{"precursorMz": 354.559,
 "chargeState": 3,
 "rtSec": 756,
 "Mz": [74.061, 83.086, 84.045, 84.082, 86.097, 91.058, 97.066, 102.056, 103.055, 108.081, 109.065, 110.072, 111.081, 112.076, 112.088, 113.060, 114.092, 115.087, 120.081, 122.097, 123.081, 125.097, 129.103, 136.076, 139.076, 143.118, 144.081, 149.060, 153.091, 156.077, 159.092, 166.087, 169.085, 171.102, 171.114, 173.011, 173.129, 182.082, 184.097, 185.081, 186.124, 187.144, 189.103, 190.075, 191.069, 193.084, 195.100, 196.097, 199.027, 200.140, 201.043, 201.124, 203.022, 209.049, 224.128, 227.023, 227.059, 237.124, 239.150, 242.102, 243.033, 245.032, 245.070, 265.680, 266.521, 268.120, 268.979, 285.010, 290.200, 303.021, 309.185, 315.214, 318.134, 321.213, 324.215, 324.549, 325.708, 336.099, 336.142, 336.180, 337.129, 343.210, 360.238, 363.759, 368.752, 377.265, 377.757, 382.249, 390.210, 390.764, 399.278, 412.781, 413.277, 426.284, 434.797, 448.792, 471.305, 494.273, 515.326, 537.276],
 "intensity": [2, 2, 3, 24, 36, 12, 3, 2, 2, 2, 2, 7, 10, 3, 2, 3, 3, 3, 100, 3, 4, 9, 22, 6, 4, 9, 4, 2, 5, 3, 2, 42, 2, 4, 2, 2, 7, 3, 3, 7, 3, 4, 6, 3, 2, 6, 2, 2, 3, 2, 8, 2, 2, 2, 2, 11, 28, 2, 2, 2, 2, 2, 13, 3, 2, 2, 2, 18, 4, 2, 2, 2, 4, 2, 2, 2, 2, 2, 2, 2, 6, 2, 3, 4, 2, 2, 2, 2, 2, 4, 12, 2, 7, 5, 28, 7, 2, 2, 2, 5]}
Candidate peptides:
#1 SLRRKIAAF: leaning
Measured neutral mass: 1060.655 Da
Matched peaks: 166.087 y1+, 237.124 y2+, 201.124 b2+, 321.213 b5++, 377.757 b6++, 413.277 b7++, 448.792 b8++, 368.752 b6-H2O++, 173.129 a2+, 84.082 Imm-K-NH3, 86.097 Imm-L/I, 112.088 Imm-R-NH3, 120.081 Imm-F

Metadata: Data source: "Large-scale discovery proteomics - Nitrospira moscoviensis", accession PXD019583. The sample was prepared from Nitrospira moscoviensis. Sample conditions: strain: M-1; genome: NZ_CP011801.1; material: cells; medium: NOB mineral salts medium with nitrite; setting: membrane bioreactor, steady state; extract: membrane protein fraction (DDM solubilised). Digestion protease: chymotrypsin. The mass spectrometer was Q Exactive.